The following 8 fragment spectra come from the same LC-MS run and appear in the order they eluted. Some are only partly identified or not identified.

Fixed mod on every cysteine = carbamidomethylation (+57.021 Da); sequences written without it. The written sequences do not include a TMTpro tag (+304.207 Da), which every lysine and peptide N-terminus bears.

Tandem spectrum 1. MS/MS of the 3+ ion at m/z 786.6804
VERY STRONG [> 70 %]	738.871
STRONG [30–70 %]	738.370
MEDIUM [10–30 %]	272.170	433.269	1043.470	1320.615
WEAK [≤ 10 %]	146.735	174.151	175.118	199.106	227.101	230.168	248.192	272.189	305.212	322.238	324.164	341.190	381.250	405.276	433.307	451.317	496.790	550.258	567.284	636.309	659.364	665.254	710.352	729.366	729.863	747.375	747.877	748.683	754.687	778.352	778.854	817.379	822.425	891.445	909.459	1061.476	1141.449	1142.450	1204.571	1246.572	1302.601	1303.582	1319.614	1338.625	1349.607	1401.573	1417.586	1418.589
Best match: no confident match

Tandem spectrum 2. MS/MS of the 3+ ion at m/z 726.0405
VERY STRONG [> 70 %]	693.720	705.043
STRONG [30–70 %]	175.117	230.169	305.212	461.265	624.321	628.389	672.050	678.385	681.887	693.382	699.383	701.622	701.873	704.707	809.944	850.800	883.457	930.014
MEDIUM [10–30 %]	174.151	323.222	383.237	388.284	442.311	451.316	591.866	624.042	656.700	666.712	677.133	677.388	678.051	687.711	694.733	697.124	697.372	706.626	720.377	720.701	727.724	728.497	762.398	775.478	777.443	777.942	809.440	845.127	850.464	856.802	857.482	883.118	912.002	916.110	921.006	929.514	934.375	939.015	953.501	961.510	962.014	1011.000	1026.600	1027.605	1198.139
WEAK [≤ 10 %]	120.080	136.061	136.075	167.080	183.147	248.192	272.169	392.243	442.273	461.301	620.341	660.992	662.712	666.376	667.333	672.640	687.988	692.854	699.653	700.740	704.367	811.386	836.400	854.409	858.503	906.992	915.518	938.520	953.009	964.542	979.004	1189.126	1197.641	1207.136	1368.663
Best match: no reliable match

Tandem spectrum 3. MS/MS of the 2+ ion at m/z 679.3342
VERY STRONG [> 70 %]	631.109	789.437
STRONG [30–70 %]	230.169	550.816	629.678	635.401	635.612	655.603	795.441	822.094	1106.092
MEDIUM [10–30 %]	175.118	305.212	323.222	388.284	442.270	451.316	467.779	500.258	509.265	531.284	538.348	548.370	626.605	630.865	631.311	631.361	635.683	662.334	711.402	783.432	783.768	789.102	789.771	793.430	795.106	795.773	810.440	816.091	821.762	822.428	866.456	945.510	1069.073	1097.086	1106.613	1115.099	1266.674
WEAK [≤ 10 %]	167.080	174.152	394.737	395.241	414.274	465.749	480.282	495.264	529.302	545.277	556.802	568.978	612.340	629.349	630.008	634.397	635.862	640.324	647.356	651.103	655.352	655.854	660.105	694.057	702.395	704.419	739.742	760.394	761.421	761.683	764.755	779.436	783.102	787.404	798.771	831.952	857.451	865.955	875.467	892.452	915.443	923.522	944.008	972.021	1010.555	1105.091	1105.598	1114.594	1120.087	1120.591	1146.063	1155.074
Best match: unassigned

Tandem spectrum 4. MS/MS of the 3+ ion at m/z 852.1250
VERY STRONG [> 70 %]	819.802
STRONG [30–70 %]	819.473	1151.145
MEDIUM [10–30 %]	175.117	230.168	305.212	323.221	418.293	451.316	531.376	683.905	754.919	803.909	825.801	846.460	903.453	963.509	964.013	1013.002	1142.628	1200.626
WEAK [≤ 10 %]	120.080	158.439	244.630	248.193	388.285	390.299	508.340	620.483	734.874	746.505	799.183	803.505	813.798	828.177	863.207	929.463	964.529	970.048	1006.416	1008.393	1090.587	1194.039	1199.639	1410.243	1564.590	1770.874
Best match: unidentified

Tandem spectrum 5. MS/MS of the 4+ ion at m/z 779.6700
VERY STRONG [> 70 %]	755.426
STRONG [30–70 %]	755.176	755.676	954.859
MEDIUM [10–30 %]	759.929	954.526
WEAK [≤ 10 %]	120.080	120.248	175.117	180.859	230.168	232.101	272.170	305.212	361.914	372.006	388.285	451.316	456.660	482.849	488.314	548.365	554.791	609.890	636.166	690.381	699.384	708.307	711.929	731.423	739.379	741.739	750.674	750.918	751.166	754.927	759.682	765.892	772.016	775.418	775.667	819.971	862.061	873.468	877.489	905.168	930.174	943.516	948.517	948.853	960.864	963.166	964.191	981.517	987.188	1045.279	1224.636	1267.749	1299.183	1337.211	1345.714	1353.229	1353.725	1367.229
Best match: S[Phospho]EEKISDSEGFKANLSLLR
Certainty: 35%
Not ruled out: SEEKIS[Phospho]DSEGFKANLSLLR (35%); anything else (30%)
Interpreted peaks under the best match: 755.426 precursor-H3PO4^4+ M+1, 755.676 precursor-H3PO4^4+ M+2, 755.176 precursor-H3PO4^4+, 819.971 y12^2+, 120.080 Imm-F, 175.117 y1, 690.381 b7-H3PO4^2+, 775.418 precursor-NH3^4+, 305.212 tag ion, 943.516 b17^3+, 877.489 y13^2+, 775.667 precursor-NH3^4+ M+1, 609.890 y8^2+, 711.929 y10^2+, 488.314 y4, 739.379 b7^2+

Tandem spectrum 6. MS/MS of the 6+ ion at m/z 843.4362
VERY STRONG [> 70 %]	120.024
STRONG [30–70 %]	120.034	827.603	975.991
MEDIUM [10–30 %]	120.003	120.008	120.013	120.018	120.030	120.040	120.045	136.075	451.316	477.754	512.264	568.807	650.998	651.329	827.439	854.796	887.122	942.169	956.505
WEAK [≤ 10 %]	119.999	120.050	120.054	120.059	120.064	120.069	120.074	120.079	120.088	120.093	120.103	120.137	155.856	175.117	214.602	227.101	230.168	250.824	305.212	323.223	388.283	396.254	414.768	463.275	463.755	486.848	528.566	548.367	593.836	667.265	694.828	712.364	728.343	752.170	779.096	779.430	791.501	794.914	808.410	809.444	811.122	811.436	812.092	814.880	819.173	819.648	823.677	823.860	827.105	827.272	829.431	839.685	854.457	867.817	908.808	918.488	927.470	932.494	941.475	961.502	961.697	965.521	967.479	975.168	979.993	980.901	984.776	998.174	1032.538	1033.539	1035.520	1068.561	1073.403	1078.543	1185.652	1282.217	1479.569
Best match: RLS[Phospho]NVS[Phospho]LPGPGLSVPRPLQPEYVALPSEESHVHQEPSKR
Certainty: 90%
Protein's organism: Homo sapiens
Interpreted peaks: 975.991 y14^2+, 827.603 precursor-H3PO4^6+ M+3, 651.329 y14^3+ M+1, 827.439 precursor-H3PO4^6+ M+2, 568.807 b7-H3PO4^2+, 650.998 y14^3+, 136.075 Imm-Y, 512.264 b6-H3PO4^2+, 477.754 b5^2+, 887.122 b21^3+, 779.430 b12-H3PO4^2+, 827.105 precursor-H3PO4^6+, 827.272 precursor-H3PO4^6+ M+1, 927.470 y13^2+, 941.475 b22^3+, 1185.652 y7, 791.501 y4, 712.364 y16^3+, 175.117 y1, 305.212 tag ion, 694.828 b9^2+, 967.479 y14-NH3^2+, 1032.538 y15^2+, 396.254 y4^2+, 667.265 internal PSEESH, 998.174 b24^3+

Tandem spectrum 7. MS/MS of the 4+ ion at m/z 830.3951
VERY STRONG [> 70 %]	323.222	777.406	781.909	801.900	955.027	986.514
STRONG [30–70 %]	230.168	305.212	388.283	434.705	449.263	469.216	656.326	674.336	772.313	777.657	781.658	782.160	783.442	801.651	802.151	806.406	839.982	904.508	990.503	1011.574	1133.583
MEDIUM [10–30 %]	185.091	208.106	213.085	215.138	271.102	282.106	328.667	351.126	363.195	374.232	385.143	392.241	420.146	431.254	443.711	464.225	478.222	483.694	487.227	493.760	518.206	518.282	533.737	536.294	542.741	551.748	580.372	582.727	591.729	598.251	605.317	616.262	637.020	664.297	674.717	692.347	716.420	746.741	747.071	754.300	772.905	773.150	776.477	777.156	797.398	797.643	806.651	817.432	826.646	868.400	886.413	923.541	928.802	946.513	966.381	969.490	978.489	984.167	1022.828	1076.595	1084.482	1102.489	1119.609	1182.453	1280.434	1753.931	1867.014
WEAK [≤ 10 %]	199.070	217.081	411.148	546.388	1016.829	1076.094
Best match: no peptide assigned

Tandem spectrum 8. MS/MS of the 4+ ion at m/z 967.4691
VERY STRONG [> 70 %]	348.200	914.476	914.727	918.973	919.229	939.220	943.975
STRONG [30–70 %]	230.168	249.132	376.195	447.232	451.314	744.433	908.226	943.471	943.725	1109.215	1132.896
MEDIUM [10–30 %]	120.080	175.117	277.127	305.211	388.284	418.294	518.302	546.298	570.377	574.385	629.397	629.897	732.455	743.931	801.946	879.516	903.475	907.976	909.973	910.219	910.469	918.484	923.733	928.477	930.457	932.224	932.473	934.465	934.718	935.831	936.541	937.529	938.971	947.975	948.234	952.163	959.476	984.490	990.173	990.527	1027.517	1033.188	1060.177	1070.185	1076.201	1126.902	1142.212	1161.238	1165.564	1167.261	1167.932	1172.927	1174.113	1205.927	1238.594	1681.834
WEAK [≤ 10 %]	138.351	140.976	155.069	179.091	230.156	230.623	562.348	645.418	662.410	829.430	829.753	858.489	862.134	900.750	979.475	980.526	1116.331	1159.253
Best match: unknown

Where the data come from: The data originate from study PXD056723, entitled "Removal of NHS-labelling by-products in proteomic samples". Species listed for the study: Homo sapiens and Bos taurus. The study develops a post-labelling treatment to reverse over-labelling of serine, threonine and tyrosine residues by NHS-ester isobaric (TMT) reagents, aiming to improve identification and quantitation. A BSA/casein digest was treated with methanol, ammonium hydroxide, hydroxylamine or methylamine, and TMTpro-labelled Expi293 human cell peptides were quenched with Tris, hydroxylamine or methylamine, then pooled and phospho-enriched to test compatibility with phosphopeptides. Protein digestion was performed with trypsin. Instrument: Orbitrap Ascend, HCD.